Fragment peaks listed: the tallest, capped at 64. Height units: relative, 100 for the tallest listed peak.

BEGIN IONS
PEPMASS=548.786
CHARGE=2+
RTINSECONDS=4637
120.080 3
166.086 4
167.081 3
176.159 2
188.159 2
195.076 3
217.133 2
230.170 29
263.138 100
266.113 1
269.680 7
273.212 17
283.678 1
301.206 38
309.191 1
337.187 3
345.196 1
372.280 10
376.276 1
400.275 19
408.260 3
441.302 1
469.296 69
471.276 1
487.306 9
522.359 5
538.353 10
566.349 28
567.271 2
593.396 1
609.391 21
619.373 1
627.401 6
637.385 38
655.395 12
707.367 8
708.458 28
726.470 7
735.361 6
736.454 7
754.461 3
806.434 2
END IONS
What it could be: {"[TMT6plex]-AVS[Phospho]PAVPF": 0.99}
PTMs: a TMT 6/10/11-plex tag on the N-terminus and phosphorylation on S3
Calculated mass: 1095.5569 Da
Protein match: Protein capicua homolog (CIC, Q96RK0)
Protein positions: 766-773
Organism: Homo sapiens
Precursor neutral mass: 1095.557 Da
Specificity: one end was not made by the enzyme
Peak assignments:
mz,ion
263.138,y2
469.296,b3-H3PO4
637.385,b5-H3PO4
301.206,b1
230.170,cleaved tag
566.349,b4-H3PO4
400.275,b2
273.212,a1
372.280,a2
707.367,a5
736.454,b6-H3PO4
735.361,b5
166.086,y1
120.080,imm. F
567.271,b3

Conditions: Sampled organism(s): Homo sapiens. Sample details: strain: KKU-100; material: biliary tract cancer cells; extract: IMAC phosphopeptide enrichment. enzyme=trypsin. MS instrument: Q Exactive.